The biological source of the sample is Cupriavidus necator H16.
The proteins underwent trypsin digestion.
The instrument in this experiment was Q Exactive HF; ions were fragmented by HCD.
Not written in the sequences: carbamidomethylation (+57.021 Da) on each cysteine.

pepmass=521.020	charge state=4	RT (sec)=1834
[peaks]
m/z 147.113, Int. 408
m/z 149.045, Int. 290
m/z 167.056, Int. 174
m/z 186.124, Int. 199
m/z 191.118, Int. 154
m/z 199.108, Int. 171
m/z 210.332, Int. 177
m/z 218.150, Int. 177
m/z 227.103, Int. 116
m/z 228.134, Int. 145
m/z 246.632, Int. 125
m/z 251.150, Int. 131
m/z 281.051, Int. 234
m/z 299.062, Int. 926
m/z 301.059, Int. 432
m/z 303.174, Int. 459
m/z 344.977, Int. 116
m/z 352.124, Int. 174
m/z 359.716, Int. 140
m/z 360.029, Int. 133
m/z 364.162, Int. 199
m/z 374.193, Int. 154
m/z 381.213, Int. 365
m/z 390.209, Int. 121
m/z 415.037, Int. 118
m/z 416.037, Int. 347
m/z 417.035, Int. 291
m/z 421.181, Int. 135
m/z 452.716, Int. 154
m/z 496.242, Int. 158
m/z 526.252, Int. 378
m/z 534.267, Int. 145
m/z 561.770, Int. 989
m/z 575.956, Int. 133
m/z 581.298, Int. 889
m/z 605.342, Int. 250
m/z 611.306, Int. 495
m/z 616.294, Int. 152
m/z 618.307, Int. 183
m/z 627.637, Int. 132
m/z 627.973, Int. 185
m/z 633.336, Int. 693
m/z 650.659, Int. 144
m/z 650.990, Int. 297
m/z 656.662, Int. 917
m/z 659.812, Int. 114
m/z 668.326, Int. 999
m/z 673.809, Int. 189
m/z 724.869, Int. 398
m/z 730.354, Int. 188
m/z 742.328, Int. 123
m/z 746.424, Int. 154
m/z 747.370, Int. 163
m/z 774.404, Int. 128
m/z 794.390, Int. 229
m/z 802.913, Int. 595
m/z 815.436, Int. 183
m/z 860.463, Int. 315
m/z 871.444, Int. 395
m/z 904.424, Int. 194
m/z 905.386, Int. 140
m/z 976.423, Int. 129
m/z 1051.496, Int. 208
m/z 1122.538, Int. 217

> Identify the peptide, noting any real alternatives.
LPEHGVINVAFHRDDYAK, probability 0.99

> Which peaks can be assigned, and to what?
y1: 147.113
y2: 218.150
y3: 381.213
y4: 496.242
y7: 904.424
y7++: 452.716
y8: 1051.496
y8++: 526.252
y9: 1122.538
y9++: 561.770
y10++: 611.306
y11++: 668.326
y12++: 724.869
y13++: 774.404
y14++: 802.913
y15++: 871.444
y15+++: 581.298
y17+++: 656.662
b5: 534.267
b6: 633.336
b7: 746.424
b8: 860.463
y11-NH3++: 659.812
a6: 605.342
int(PE-CO): 199.108
int(PE): 227.103
int(IN): 228.134
int(PEH): 364.162
int(PEHG): 421.181